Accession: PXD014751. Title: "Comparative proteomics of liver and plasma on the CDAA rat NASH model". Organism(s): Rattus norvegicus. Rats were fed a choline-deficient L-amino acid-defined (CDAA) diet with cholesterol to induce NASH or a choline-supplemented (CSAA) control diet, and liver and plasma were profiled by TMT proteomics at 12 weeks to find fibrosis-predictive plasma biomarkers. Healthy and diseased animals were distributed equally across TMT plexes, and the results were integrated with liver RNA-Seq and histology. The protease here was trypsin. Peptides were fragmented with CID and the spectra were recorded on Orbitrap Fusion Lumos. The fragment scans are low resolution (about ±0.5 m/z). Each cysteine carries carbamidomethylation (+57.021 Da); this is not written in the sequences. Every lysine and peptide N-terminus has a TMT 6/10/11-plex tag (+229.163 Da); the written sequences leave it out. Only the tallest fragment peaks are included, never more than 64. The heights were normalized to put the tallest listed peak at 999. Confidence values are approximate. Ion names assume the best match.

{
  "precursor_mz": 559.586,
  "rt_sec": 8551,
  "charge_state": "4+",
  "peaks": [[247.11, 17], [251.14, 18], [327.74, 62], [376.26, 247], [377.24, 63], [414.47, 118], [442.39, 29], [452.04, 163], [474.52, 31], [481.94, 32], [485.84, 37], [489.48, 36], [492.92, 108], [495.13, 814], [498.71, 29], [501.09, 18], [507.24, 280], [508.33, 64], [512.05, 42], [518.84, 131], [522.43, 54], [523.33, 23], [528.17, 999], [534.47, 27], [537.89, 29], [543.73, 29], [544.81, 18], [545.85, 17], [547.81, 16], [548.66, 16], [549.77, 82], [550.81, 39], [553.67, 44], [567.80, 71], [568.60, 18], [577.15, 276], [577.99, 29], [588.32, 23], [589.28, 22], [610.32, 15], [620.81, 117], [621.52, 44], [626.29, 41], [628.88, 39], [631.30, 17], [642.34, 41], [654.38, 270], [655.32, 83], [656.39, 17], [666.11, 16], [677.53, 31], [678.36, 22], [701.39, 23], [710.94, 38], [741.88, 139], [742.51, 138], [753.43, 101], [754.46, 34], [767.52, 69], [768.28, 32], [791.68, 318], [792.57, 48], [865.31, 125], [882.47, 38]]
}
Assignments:
- 376.26: y1 +K
- 507.24: y2 +M
- 654.38: y3 +F
- 753.43: y4 +V
- 882.47: y5 +E
- 626.29: y8++ +QQL
- 492.92: b4++
- 414.47: b6+++ +QQ
- 677.53: b7++ +L
- 452.04: b7+++
- 741.88: b8++ +E
- 495.13: b8+++
- 791.68: b9++ +V
- 528.17: b9+++
- 577.15: b10+++ +F
- 620.81: b6++ or b11+++
- 865.31: b10++ or y5-NH3
- 508.33: y2 13C
- 655.32: y3 13C
- 754.46: y4 13C
Call: KIFHQQLEVFMK, probability 0.99
Molecular formula: C97[13C]12H174N21[15N]3O23S | Explained intensity: 72% | Order taken from the database: K1-H4